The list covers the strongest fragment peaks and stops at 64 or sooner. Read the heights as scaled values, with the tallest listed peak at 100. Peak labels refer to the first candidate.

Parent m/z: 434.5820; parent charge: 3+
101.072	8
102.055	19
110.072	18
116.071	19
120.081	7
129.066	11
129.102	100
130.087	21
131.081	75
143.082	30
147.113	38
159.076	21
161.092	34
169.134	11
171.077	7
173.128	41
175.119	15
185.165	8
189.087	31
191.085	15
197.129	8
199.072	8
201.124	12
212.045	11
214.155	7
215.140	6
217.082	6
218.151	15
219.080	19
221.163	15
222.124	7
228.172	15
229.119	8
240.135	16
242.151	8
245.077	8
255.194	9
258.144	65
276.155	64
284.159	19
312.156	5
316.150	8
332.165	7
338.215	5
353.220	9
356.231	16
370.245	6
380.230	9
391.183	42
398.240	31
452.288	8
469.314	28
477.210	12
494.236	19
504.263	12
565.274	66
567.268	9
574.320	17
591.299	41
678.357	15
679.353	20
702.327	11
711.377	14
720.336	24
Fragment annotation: y1 +K = 147.113, y2 +E = 276.155, y3 +D = 391.183, y4 +I = 504.263, y5 +S = 591.299, y6 +E = 720.336, b2 +VK = 228.172, b3 +Q = 356.231, b4 +I = 469.314, y1-H2O = 129.102, y1-NH3 = 130.087, y2-H2O = 258.144, y6-H2O = 702.327, b3-H2O = 338.215, b4-NH3 = 452.288, int SID = 316.150, int KQI = 370.245, imm. Q = 101.072, imm. E = 102.055
Top hit: VKQILESIDEK (99%)
Calculated monoisotopic mass: 1300.7238 Da | Error: +0.3 ppm | Intensity explained: 41% | Bonds covered: 9 of 10 | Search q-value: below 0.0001 | From protein: Lipoamide acyltransferase component of branched-chain alpha-keto acid dehydrogenase complex (bfmBB, P37942) | Measured neutral mass: 1300.724 Da

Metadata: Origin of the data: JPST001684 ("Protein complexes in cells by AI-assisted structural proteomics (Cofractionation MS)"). The sample originates from Bacillus subtilis subsp. subtilis str. 168. Sample details: strain: 168. Proteolysis: trypsin. Instrument: Q Exactive.